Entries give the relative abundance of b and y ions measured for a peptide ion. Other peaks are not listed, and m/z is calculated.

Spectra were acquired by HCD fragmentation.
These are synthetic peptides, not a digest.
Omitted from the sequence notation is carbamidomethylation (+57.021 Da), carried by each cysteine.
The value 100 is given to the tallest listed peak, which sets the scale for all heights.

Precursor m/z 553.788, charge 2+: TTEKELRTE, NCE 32
[148.060, 13.0] <y1>
[203.103, 36.0] <b2>
[388.219, 22.0] <y6++>
[405.209, 15.0] <y3>
[429.738, 28.0] <b7++>
[452.740, 32.0] <y7++>
[503.264, 52.0] <y8++>
[518.293, 58.0] <y4>
[647.336, 100.0] <y5>
[775.431, 87.0] <y6>
[904.473, 93.0] <y7>

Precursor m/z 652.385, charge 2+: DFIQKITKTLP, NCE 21
[116.071, 11.0] <y1>
[229.155, 4.0] <y2>
[263.103, 6.0] <b2>
[376.187, 4.0] <b3>
[464.795, 1.0] <y8++>
[504.245, 2.0] <b4>
[521.337, 3.0] <y9++>
[538.311, 5.0] <b9++>
[559.345, 1.0] <y5>
[594.853, 100.0] <b10++>
[632.340, 1.0] <b5>
[672.429, 1.0] <y6>
[745.424, 3.0] <b6>
[800.524, 1.0] <y7>
[846.472, 6.0] <b7>
[974.567, 2.0] <b8>
[1075.615, 2.0] <b9>
[1188.699, 8.0] <b10>

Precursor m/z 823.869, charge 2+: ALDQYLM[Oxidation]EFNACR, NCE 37
[175.119, 40.3] <y1>
[185.128, 100.0] <b2>
[300.155, 47.2] <b3>
[335.150, 33.3] <y2>
[406.187, 38.9] <y3>
[428.214, 18.1] <b4>
[472.192, 2.8] <y7++>
[520.230, 65.3] <y4>
[591.277, 13.9] <b5>
[667.298, 90.3] <y5>
[704.361, 1.4] <b6>
[796.341, 83.3] <y6>
[943.376, 36.1] <y7>
[1056.460, 29.2] <y8>
[1219.523, 13.9] <y9>
[1462.609, 1.4] <y11>

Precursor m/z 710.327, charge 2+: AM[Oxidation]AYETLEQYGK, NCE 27
[147.113, 4.0] <y1>
[204.134, 21.0] <y2>
[219.080, 100.0] <b2>
[290.117, 76.0] <b3>
[367.198, 25.0] <y3>
[453.180, 14.0] <b4>
[495.256, 19.0] <y4>
[565.772, 2.0] <y9++>
[582.223, 8.0] <b5>
[601.290, 2.0] <y10++>
[624.299, 25.0] <y5>
[674.808, 9.0] <y11++>
[683.271, 4.0] <b6>
[737.383, 20.0] <y6>
[796.355, 3.0] <b7>
[838.430, 45.0] <y7>
[925.397, 3.0] <b8>
[967.473, 56.0] <y8>
[1053.456, 2.0] <b9>
[1130.536, 49.0] <y9>
[1201.573, 96.0] <y10>
[1216.519, 2.0] <b10>

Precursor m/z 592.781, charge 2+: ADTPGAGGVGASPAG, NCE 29
[147.076, 2.0] <y2>
[187.071, 8.0] <b2>
[244.129, 100.0] <y3>
[288.119, 11.0] <b3>
[331.161, 23.0] <y4>
[442.193, 1.0] <b5>
[459.220, 6.0] <y6>
[513.230, 4.0] <b6>
[558.288, 2.0] <y7>
[570.252, 1.0] <b7>
[615.310, 2.0] <y8>
[627.273, 2.0] <b8>
[672.331, 4.0] <y9>
[726.342, 7.0] <b9>
[783.363, 3.0] <b10>
[854.400, 5.0] <b11>
[897.442, 15.0] <y12>
[941.432, 12.0] <b12>

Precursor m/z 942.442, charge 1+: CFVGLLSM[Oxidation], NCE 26
[166.053, 15.0] <y1>
[253.085, 60.0] <y2>
[308.106, 6.0] <b2>
[366.169, 21.0] <y3>
[407.175, 25.0] <b3>
[464.196, 15.0] <b4>
[577.280, 79.0] <b5>
[690.364, 100.0] <b6>
[777.396, 31.0] <b7>

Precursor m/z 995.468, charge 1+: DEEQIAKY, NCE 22
[245.077, 4.0] <b2>
[310.176, 21.0] <y2>
[374.119, 10.0] <b3>
[381.213, 31.0] <y3>
[494.297, 20.0] <y4>
[502.178, 87.0] <b4>
[615.262, 100.0] <b5>
[622.356, 17.0] <y5>
[686.299, 100.0] <b6>
[751.398, 19.0] <y6>
[814.394, 19.0] <b7>
[880.441, 23.0] <y7>